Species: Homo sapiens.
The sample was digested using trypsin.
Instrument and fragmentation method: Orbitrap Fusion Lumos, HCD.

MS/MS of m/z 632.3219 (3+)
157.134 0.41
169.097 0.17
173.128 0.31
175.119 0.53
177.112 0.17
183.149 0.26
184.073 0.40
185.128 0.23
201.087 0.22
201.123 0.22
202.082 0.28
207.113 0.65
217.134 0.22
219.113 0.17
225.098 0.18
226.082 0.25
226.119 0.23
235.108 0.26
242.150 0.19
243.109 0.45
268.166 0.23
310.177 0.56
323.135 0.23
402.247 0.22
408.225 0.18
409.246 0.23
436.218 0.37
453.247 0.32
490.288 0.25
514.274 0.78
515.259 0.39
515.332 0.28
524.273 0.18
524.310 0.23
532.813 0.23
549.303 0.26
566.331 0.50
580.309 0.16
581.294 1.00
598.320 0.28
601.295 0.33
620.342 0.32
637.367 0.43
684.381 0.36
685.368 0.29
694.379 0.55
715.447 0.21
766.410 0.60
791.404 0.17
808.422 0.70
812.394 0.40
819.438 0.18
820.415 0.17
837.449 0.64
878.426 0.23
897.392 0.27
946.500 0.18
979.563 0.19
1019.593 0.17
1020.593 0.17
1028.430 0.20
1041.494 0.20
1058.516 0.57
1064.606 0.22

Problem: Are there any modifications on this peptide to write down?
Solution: Yes, the peptide bears deamidation on N14.

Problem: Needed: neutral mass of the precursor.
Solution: 1893.944 Da, from (m/z − 1.00728) × 3.

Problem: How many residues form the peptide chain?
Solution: Residue count: 17.

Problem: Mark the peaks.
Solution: 157.134: int LA-CO; 184.073: int SN-H2O; 185.128: int LA; 201.087: int AE; 202.082: int SN; 207.113: int AY-CO; 225.098: b2-H2O; 226.082: b2-NH3; 235.108: int AY; 243.109: b2; 310.177: y2; 323.135: b3-NH3; 409.246: y3; 436.218: b4-NH3; 453.247: b4; 524.273: y4; 524.310: int PLLAE; 549.303: b5-NH3; 566.331: b5; 581.294: y5; 620.342: b6-NH3; 637.367: b6; 694.379: y6; 766.410: b7; 808.422: y7; 819.438: b8-H2O; 820.415: b8-NH3; 837.449: b8; 878.426: y8-NH3; 1041.494: y9-NH3; 1058.516: y9

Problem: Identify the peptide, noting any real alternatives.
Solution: QNPLLAEAYSNLGN(deam)VYK
Assignment confidence: 99%

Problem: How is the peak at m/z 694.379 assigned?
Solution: m/z 694.379 corresponds to y6, i.e. the last 6 residues (LGNVYK), charge 1+.

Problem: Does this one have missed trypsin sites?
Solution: No.

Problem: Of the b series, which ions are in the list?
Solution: b2, b4, b5, b6, b7 and b8.

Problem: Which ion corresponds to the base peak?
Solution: The signal at m/z 581.294 corresponds to y5, namely the last 5 residues (GNVYK), charge 1+.